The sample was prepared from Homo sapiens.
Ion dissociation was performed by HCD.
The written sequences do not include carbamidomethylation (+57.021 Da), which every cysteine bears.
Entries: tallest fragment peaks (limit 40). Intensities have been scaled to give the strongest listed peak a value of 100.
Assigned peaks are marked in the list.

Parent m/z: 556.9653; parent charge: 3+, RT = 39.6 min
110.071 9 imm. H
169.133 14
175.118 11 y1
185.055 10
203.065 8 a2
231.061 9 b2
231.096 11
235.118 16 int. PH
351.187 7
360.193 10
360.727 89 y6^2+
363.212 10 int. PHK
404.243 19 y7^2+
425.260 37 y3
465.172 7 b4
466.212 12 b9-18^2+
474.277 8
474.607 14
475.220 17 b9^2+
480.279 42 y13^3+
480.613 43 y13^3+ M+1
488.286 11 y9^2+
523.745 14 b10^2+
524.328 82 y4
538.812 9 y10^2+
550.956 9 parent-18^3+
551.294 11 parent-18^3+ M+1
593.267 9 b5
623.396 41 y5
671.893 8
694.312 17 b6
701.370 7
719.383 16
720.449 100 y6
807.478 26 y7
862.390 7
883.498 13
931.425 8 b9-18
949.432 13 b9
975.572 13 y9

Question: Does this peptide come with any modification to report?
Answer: No reportable modification.

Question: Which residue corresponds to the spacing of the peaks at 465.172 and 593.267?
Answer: The distance between the peaks is 128.095, which fits the residue mass of lysine (K), 128.095.

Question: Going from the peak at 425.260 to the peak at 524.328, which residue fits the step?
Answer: Observed 99.068, residue mass 99.068, matched to valine (V).

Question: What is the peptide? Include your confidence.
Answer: DDPHKTPASPVVHIR - 0.99